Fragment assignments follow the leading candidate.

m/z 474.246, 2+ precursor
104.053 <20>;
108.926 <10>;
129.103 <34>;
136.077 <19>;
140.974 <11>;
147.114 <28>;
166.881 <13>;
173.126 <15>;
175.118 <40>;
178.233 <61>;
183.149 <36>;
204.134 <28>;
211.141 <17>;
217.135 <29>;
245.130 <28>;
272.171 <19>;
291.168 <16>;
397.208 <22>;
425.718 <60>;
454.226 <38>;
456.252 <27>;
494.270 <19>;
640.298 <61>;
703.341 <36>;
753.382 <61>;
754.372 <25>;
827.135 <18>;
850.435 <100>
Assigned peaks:
y1-H2O: 129.10
Y immonium: 136.08
y1: 147.11
y2: 204.13
y3: 291.17
int. PLAD: 397.21
y8^2: 425.72
y4: 454.23
b5: 494.27
y6: 640.30
y7: 753.38
y8: 850.44
Call: PPLADYSGK, 0.99
PTMs: none
Elemental formula: C43H66N10O14
Monoisotopic mass: 946.4760 Da
Backbone bonds with an ion: 7 of 8
Residues the ladder does not order: A4-D5

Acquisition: The material is from Pyropia haitanensis. Conditions of this sample: material: thalli; treatment: desiccation to 5% relative water content. Digestion protease: trypsin. Precursors were fragmented using HCD; instrument: Orbitrap Fusion Lumos.